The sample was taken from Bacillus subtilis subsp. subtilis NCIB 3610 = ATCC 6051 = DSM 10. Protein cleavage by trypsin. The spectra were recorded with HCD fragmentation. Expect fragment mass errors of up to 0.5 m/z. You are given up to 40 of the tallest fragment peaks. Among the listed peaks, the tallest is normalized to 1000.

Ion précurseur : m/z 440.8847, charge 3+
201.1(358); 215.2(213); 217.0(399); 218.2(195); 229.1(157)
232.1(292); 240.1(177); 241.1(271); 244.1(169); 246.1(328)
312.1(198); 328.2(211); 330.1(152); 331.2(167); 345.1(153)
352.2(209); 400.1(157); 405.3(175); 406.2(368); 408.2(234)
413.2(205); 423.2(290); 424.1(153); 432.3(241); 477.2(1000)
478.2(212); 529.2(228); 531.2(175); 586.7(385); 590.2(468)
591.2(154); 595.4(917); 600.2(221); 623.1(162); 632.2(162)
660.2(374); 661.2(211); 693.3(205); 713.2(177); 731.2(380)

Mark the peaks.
{"246.1": "y2+", "406.2": "y3+", "477.2": "y4+", "590.2": "y5+", "595.4": "y10++", "531.2": "b4+", "660.2": "b5+", "731.2": "b6+", "713.2": "b6-H2O+", "478.2": "y4+ isotope", "591.2": "y5+ isotope"}

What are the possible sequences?
MNREEALAC[+57.0215]VK 99%

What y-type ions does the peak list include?
y2, y3, y4, y5 and y10.

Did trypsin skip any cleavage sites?
Missed cleavages: 1; C-terminal to R3.